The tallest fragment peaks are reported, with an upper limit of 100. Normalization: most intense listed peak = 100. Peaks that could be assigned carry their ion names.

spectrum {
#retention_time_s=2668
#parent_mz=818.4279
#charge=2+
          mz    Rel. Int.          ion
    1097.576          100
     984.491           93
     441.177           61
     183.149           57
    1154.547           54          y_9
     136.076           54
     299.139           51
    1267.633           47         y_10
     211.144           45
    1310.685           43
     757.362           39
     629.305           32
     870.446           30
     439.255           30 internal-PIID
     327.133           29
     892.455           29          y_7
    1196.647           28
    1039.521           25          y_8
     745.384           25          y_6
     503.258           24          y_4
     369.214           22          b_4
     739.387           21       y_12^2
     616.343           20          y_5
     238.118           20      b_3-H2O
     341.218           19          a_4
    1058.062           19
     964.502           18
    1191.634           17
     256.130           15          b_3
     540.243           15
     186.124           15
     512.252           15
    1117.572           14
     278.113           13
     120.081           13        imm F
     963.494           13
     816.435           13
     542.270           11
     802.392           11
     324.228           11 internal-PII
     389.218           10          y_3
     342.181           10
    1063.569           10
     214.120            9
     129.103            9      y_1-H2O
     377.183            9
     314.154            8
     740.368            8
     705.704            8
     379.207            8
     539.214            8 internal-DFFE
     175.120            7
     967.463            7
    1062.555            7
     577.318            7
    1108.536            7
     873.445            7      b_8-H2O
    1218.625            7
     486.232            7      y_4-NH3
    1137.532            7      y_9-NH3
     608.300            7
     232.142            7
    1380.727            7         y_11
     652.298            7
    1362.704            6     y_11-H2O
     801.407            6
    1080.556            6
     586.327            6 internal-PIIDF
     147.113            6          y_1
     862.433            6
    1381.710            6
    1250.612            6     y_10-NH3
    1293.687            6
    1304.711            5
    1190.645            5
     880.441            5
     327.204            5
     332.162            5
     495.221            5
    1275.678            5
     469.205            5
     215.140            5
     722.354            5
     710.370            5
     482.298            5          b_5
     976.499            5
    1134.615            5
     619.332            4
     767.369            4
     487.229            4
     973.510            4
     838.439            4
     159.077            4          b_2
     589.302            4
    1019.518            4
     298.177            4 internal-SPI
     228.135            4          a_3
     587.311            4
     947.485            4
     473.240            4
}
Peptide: ASPIIDFFEINNQK
Reliability: very high
Calculated monoisotopic mass: 1634.8304 Da
Mass error: +6.6 ppm
Backbone bonds with an ion: 11 of 13
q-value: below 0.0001
Source protein: Lipocalin-like domain-containing protein (Celly_0262, F0RH59)
Precursor neutral mass: 1634.841 Da
Order taken from the database: A1-S2, N12-Q13
Probable co-eluting peptide: YYNVLNLQSYFGR (2+), giving y_1 175.120, y_2 232.142, b_2 327.133, y_3 379.207, b_3 441.177, b_4 540.243, y_4 542.270, y_5 629.305, y_6 757.362, b_6 767.369, y_7 870.446, y_8 984.491, y_9 1097.576, y_10 1196.647, y_11 1310.685

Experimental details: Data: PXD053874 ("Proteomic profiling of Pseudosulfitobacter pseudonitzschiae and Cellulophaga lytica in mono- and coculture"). The study's record names Cellulophaga lytica and Pseudosulfitobacter pseudonitzschiae. Conditions of this sample: material: cells from agar colonies; medium: RMAR agar (1.2% agar). Digestion of the proteins employed trypsin. Precursors were fragmented using HCD; instrument: Orbitrap Exploris 480.